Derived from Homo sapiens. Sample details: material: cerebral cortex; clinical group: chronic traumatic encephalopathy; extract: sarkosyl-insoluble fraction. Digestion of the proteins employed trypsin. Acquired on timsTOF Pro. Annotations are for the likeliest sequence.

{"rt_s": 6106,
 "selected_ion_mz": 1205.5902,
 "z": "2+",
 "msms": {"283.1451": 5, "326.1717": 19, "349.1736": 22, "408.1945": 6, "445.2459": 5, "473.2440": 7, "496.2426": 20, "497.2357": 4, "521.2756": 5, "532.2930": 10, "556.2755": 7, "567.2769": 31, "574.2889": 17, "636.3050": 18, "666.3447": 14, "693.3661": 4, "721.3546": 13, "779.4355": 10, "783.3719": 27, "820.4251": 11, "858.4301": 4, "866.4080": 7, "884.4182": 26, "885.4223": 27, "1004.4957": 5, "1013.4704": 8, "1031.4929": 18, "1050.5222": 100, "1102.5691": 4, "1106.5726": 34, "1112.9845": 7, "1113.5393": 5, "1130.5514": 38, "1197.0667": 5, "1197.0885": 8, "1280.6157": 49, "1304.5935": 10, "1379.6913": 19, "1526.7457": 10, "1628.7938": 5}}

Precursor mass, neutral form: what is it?
It is 2409.166 Da, since (m/z − 1.00728) × 2 gives that value.

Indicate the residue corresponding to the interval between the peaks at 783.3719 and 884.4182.
The difference is 101.0463, which corresponds to threonine (T), residue mass 101.0477.

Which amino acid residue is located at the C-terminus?
The residue is lysine (K).

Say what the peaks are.
349.1736 [y3] | 496.2426 [y4] | 567.2769 [y5] | 666.3447 [y6] | 779.4355 [y7] | 1106.5726 [y10] | 1280.6157 [y11] | 1379.6913 [y12] | 1526.7457 [y13] | 1050.5222 [y18 2+] | 408.1945 [b3] | 521.2756 [b4] | 636.3050 [b5] | 783.3719 [b6] | 884.4182 [b7] | 1031.4929 [b8] | 1130.5514 [b9] | 1304.5935 [b10] | 866.4080 [b7-H2O] | 1013.4704 [b8-H2O] | 283.1451 [a2] | 1197.0667 [prec-NH3 2+] | 326.1717 [int(PLD)] | 574.2889 [int(PLDFT)] | 721.3546 [int(PLDFTF)] | 885.4223 [b7 iso1]

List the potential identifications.
FYPLDFTFVC(+71.04)PTEIVAFSDK
How sure: high, 99%
Alternatives: -

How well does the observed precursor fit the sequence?
The deviation from the calculated m/z of 1205.5874 is +2.3 ppm.